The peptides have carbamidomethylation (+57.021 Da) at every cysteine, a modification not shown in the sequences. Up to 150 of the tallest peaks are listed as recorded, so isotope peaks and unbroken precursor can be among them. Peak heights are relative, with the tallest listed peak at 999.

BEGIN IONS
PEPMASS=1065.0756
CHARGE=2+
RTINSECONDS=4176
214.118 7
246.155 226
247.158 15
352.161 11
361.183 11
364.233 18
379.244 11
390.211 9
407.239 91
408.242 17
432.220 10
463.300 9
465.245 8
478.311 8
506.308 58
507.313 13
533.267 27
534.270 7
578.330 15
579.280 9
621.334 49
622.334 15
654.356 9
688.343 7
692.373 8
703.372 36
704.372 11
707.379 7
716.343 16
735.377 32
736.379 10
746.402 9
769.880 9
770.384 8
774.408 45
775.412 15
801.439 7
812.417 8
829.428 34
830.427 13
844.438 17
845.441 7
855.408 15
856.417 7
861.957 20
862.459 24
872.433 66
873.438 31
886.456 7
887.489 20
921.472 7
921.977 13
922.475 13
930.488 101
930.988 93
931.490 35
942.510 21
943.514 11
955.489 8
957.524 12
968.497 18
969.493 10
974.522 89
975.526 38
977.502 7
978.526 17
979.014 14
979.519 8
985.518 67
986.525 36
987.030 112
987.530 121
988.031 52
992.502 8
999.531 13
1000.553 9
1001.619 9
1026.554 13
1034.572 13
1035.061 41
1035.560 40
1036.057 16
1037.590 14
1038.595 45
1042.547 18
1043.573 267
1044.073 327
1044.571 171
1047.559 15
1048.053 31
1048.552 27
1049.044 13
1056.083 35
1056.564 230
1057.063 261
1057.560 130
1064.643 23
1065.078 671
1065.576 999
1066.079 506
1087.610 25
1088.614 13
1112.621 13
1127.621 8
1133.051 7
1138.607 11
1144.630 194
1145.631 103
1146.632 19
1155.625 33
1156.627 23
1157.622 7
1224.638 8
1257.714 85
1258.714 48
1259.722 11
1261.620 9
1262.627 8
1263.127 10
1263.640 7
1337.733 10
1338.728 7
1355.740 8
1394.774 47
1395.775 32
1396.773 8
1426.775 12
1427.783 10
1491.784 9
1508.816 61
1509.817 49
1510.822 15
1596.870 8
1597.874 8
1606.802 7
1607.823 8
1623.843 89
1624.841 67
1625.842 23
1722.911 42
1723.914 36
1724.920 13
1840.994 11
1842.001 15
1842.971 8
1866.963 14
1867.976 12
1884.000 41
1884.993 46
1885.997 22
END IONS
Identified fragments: 246.16 y2 +AR, 361.18 y3 +D, 432.22 y4 +A, 533.27 y5 +T, 703.37 y7 +GL, 774.41 y8 +A, 887.49 y9 +I, 974.52 y10 +S, 1087.61 y11 +I, 1144.63 y12 +G, 1257.71 y13 +I, 1394.77 y14 +H, 1508.82 y15 +N, 1623.84 y16 +D, 812.42 y16²⁺, 1722.91 y17 +V, 861.96 y17²⁺, 930.49 y18²⁺ +H, 987.03 y19²⁺ +L, 407.24 b3 +[Carbamyl]-ILH, 506.31 b4 +V, 621.33 b5 +D, 735.38 b6 +N, 872.43 b7 +H, 985.52 b8 +I, 1042.55 b9 +G, 1155.63 b10 +I, 1355.74 b12 +SI, 1426.78 b13 +A, 1596.87 b15 +GL, 1884.00 b18 +TAD, 1491.78 y15-NH3, 746.40 y15-NH3²⁺, 1606.80 y16-NH3, 921.98 y18-NH3²⁺, 978.53 y19-NH3²⁺, 855.41 b7-NH3, 968.50 b8-NH3, 1138.61 b10-NH3, 1224.64 b11-H2O, 1337.73 b12-H2O, 1866.96 b18-NH3, 379.24 a3, 478.31 a4, 707.38 a6, 844.44 a7, 957.52 a8, 1056.56 precursor-NH3²⁺, 1065.08 precursor²⁺, 352.16 int HVD, 465.25 int LHVD, 247.16 y2 M+1, 408.24 b3 M+1, 507.31 b4 M+1, 534.27 y5 M+1, 622.33 b5 M+1, 704.37 y7 M+1, 736.38 b6 M+1, 775.41 y8 M+1, 845.44 a7 M+1, 856.42 b7-NH3 M+1, 862.46 y17²⁺ M+1, 873.44 b7 M+1, 922.48 y18-NH3²⁺ M+1, 930.99 y18²⁺ M+1, 931.49 y18²⁺ M+2, 969.49 b8-NH3 M+1, 975.53 y10 M+1, 986.53 b8 M+1, 987.53 y19²⁺ M+1, 988.03 y19²⁺ M+2, 1057.06 precursor-NH3²⁺ M+1, 1057.56 precursor-NH3²⁺ M+2, 1065.58 precursor²⁺ M+1, 1066.08 precursor²⁺ M+2, 1088.61 y11 M+1, 1145.63 y12 M+1, 1146.63 y12 M+2, 1156.63 b10 M+1, 1157.62 b10 M+2, 1258.71 y13 M+1, 1259.72 y13 M+2, 1338.73 b12-H2O M+1, 1395.78 y14 M+1, 1396.77 y14 M+2, 1427.78 b13 M+1, 1509.82 y15 M+1, 1510.82 y15 M+2, 1597.87 b15 M+1, 1624.84 y16 M+1, 1625.84 y16 M+2, 1723.91 y17 M+1, 1724.92 y17 M+2, 1867.98 b18-NH3 M+1, 1884.99 b18 M+1, 1886.00 b18 M+2
Leading candidate: [Carbamyl]-ILHVDNHIGISIAGLTADAR
Confidence in the match: 0.99
Molecular formula: C92H153N29O29; Precursor mass error: -1.1 ppm; Cleavages seen: 17 of 19; Protein match: Proteasome subunit alpha type-1 (PSMA1, P25786); Location: 63-82; Measured neutral mass: 2128.137 Da; Residues the ladder does not order: G14-L15, A19-R20

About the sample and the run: Taxon: Homo sapiens. Sample conditions: strain: BT-474; material: cultured breast cancer cells; extract: full proteome, hydrophilic strong anion exchange fractionation; fraction: 9. The proteins had been digested by trypsin. For these spectra the fragmentation method was HCD.